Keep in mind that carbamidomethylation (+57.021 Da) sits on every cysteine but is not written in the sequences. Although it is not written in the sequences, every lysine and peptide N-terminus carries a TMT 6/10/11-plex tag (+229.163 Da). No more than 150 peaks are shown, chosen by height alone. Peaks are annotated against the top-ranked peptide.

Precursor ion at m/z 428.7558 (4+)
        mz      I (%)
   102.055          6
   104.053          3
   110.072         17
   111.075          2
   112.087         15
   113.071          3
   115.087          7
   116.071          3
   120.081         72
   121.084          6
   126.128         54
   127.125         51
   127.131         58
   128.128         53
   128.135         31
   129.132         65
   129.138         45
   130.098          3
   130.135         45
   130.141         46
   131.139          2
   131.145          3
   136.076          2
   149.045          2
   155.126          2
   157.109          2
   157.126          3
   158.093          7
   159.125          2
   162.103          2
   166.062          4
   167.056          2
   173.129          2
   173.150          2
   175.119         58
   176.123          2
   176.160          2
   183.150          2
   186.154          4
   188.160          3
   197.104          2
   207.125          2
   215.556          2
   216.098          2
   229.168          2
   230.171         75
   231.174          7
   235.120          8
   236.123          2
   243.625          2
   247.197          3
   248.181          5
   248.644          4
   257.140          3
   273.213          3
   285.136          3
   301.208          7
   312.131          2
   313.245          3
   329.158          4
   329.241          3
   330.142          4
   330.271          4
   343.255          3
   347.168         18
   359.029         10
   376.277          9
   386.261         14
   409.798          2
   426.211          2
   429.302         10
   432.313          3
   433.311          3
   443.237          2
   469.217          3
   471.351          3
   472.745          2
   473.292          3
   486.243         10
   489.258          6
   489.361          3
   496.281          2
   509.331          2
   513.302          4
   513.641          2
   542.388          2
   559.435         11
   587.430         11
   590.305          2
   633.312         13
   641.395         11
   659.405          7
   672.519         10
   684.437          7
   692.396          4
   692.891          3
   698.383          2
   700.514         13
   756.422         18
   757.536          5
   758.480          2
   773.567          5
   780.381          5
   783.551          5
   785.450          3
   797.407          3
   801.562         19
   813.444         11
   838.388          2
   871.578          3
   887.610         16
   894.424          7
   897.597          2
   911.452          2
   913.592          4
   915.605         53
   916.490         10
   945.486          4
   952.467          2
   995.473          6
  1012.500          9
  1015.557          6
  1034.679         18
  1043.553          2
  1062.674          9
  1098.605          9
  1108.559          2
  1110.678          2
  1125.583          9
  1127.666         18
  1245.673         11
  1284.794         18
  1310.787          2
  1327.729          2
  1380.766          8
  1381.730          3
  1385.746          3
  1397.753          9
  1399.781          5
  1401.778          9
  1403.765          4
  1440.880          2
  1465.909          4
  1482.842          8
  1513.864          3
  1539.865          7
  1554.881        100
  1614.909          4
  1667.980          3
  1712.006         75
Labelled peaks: 112.087 -> imm R-NH3; 120.081 -> imm F; 121.084 -> imm F 13C; 126.128 -> reporter; 127.125 -> reporter; 127.131 -> reporter; 128.128 -> reporter; 128.135 -> reporter; 129.132 -> reporter; 129.138 -> reporter; 130.135 -> reporter; 130.141 -> reporter; 131.139 -> reporter; 131.145 -> reporter; 157.109 -> y1-H2O+; 158.093 -> y1-NH3+; 175.119 -> y1+; 176.123 -> y1+ 13C; 230.171 -> cleaved tag; 231.174 -> cleaved tag 13C; 243.625 -> y4-NH3++; 329.158 -> y3-H2O+; 330.142 -> y3-NH3+; 347.168 -> y3+; 486.243 -> y4-NH3+; 513.302 -> b9+++; 513.641 -> b9+++ 13C; 559.435 -> a1+; 587.430 -> b1+; 633.312 -> y5-NH3+; 672.519 -> a2+; 700.514 -> b2+; 773.567 -> a3+; 780.381 -> y6-NH3+; 783.551 -> b3-H2O+; 797.407 -> y6+; 801.562 -> b3+; 887.610 -> a4+; 894.424 -> y7-NH3+; 897.597 -> b4-H2O+; 911.452 -> y7+; 915.605 -> b4+; 995.473 -> y8-NH3+; 1012.500 -> y8+; 1034.679 -> a5+; 1062.674 -> b5+; 1108.559 -> y9-NH3+; 1125.583 -> y9+; 1712.006 -> parent+
Top hit: KITNFFRGDR (very high, 99%)
Elemental formula: C72[13C]8H128N20[15N]2O19; Calculated mass: 1710.9935 Da; Precursor error: +0.3 ppm; Explained intensity: 65%; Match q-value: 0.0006; Protein match: Caspase-3 (CASP3, P42574); Organism: Homo sapiens; Precursor neutral mass: 1710.994 Da; Stretches of unproven order: F6-R7, G8-D9

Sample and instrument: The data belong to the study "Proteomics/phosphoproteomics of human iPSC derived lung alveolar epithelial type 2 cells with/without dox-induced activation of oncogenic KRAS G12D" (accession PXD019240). The sample originates from Homo sapiens. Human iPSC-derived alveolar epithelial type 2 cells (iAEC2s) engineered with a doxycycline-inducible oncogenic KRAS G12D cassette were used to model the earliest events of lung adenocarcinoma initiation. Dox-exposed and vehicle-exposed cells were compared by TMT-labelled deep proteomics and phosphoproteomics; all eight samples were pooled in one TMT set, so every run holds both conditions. Conditions of this sample: strain: iPSC line with NKX2-1 GFP and SFTPC tdTomato reporters; material: iPSC-derived alveolar epithelial type 2 cells; genotype: doxycycline-inducible KRAS G12D in AAVS1; extract: whole proteome; tmt mix: doxycycline vs vehicle. Proteins were proteolysed with trypsin. The instrument was Q Exactive HF-X. Peaks come from MaxQuant's processed lists, in which most multiply charged fragments are given as 1+.